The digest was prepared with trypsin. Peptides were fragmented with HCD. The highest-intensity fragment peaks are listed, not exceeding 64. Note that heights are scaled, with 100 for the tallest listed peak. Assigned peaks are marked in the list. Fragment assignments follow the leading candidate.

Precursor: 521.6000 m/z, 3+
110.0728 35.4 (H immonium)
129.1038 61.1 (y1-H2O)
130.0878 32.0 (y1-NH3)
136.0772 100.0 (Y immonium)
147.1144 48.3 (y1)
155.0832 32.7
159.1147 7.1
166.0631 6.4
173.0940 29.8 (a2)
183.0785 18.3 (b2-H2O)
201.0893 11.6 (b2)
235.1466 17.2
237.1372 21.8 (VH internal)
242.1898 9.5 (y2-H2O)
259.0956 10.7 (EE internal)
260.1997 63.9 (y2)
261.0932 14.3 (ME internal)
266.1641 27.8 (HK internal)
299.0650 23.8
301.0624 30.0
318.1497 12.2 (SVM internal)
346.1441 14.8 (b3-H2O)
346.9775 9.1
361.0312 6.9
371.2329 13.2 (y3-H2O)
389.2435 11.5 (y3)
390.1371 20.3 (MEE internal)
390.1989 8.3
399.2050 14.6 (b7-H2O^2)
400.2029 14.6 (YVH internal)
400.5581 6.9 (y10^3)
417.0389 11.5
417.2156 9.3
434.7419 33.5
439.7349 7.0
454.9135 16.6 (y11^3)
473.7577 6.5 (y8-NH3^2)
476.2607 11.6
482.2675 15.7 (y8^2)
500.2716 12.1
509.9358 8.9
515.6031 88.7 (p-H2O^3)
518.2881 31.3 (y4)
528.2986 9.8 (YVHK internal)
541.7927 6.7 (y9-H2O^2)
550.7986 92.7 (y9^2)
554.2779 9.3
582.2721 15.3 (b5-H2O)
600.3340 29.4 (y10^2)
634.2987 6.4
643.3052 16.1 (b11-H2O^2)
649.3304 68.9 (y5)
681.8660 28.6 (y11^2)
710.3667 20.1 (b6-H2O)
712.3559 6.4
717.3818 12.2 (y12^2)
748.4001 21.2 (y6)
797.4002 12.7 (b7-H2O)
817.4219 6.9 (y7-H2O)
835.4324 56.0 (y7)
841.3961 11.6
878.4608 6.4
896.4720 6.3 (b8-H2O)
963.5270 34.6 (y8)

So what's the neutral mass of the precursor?
That works out to 1561.778 Da: (m/z − 1.00728) × 3.

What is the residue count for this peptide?
Length: 13 residues.

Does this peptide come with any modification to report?
No reportable modification.

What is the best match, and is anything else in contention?
EAYVHKSVMEELK, strong, 90%